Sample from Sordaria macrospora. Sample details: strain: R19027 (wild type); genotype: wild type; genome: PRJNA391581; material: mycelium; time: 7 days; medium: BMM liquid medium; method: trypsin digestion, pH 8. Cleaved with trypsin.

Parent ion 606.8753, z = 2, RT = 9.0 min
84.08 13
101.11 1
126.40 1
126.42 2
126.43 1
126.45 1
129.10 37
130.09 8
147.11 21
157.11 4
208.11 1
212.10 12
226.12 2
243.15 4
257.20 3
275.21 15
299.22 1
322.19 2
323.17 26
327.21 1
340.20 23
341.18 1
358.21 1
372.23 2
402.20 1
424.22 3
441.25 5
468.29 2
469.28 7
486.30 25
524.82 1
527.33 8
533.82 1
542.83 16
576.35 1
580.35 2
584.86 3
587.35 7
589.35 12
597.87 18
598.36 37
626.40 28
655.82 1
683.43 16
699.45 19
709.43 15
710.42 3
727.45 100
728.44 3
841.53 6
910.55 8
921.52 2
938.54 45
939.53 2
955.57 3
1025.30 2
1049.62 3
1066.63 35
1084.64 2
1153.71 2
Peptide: RGISIVTPNKK (prob. 99%)
Precursor mass error: +0.9 ppm | Bonds covered: 6 of 10 | Protein match: Homoserine dehydrogenase (SMACR_06351, A0A8S8ZYU5) | Protein positions: 112-122 | Protein's organism: Sordaria macrospora | Neutral mass: 1211.736 Da | Order not shown by the fragments: R1-I3, S4-I5, P8-N9
What each peak is: 84.08 -> imm. K-17, 101.11 -> imm. K, 129.10 -> y1-18, 130.09 -> y1-17, 147.11 -> y1, 212.10 -> internal PN, 243.15 -> internal NK, 257.20 -> y2-18, 275.21 -> y2, 299.22 -> a3, 327.21 -> b3, 340.20 -> internal PNK, 372.23 -> y3-17, 441.25 -> internal TPNK, 468.29 -> y4-18, 469.28 -> y4-17, 486.30 -> y4, 524.82 -> b10-18^2, 527.33 -> b5, 533.82 -> b10^2, 587.35 -> y5, 597.87 -> prec-18^2, 598.36 -> prec-17^2, 626.40 -> b6, 699.45 -> a7, 709.43 -> b7-18, 710.42 -> b7-17, 727.45 -> b7, 910.55 -> a9, 921.52 -> b9-17, 938.54 -> b9, 1049.62 -> b10-17, 1066.63 -> b10